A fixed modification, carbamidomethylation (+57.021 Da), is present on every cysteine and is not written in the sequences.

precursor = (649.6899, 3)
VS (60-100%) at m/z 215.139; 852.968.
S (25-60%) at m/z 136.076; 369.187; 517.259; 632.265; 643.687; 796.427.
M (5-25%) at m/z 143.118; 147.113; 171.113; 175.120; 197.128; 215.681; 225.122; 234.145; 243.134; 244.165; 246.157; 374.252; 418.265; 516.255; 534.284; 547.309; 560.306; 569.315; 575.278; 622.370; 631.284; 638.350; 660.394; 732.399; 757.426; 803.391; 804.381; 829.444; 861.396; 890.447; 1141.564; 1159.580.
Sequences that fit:
#1 EILQRPGSYDKLEALSK 99%
Modified residues: none | Elemental formula: C86H143N23O28 | Mass error: +0.3 ppm | Bonds covered: 9 of 16 | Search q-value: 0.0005 | Protein: glutamate-1-semialdehyde 2,1-aminomutase (GSA, D7G5Q0) | Organism: Ectocarpus siliculosus | Measured neutral mass: 1946.048 Da | Residues the ladder does not order: E1-I2, R5-D10, A14-L15
Interpreted peaks: 136.076 = imm. Y, 147.113 = y1, 215.139 = a2, 225.122 = b2-H2O, 234.145 = y2, 243.134 = b2, 418.265 = y4, 547.309 = y5, 622.370 = b5-H2O, 643.687 = precursor-H2O(3+), 660.394 = y6, 732.399 = y13(2+), 796.427 = y14(2+), 852.968 = y15(2+), 1141.564 = b10-H2O, 1159.580 = b10

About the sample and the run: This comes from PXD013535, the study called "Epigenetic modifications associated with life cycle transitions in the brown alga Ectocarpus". Sampled organism(s): Ectocarpus siliculosus. Digested with trypsin. Mass spectrometer: Q Exactive HF-X. Fragmentation method: HCD.